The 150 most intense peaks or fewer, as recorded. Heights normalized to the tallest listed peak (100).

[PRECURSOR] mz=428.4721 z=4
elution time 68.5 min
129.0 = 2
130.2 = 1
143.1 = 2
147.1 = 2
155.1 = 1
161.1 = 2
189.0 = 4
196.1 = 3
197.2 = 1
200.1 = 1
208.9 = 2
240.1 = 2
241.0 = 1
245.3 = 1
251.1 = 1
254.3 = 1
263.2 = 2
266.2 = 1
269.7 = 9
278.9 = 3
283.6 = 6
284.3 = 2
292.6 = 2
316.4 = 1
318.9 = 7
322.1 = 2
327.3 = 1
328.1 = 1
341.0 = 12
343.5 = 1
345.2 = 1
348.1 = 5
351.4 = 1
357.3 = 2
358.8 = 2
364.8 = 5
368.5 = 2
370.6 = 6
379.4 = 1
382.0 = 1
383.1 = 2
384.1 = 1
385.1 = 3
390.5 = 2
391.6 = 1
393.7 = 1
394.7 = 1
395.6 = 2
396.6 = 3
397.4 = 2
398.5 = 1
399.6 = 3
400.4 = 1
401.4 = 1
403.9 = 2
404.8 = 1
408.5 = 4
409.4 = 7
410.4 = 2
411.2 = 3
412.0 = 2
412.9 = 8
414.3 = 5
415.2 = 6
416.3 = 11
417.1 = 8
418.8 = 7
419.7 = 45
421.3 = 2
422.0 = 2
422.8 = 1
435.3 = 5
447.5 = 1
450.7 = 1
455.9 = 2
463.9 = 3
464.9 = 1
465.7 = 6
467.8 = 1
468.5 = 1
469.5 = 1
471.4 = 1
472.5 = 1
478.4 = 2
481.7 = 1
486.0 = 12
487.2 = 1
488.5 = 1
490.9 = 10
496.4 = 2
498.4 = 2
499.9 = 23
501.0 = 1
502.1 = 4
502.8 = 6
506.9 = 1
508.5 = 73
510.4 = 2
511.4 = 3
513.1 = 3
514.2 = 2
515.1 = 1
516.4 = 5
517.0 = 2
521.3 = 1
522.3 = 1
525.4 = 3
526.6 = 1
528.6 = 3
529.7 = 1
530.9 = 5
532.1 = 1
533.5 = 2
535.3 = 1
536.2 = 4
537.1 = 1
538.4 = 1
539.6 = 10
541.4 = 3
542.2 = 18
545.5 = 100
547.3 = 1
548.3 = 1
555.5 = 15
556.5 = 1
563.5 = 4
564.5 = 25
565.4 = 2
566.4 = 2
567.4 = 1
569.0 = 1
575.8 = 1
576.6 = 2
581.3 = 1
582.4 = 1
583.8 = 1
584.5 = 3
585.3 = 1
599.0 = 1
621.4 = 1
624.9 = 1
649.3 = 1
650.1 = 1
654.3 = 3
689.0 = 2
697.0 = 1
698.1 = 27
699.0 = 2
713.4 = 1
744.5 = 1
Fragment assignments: 508.5 y_13^3, 698.1 y_12^2, 564.5 y_9^2, 499.9 y_8^2, 542.2 y_14^3, 555.5 y_9-H2O^2, 490.9 y_8-H2O^2, 189.0 b_2, 525.4 y_4, 654.3 y_5
Match: STKPGLEESQEQIHK
Estimated confidence: 99%
Could also be: none found
PTMs: none
Molecular formula: C72H119N21O27
Intensity explained: 29%
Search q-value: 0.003
From protein: 40S ribosomal protein S20-2 (KIW84_074759, A0A9D5A0Y9)
Protein positions: 8-22
Precursor neutral mass: 1709.859 Da
Order not shown by the fragments: P4-L6, E8-Q10, Q12-K15

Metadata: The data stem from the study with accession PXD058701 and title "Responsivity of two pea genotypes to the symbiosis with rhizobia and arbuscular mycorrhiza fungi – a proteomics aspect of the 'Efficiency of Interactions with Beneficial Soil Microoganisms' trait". The sample was obtained from Lathyrus oleraceus. Sample conditions: strain: k-3358 (low responsive); material: root; treatment: Rhizobium leguminosarum bv. viciae RCAM 1026 + arbuscular mycorrhizal fungi; time: 4 weeks growth; medium: non-sterile soil. The peptides come from proteins digested with trypsin. Setup: LTQ Orbitrap, CID. Low-resolution MS/MS; allow 0.5 m/z on fragment masses.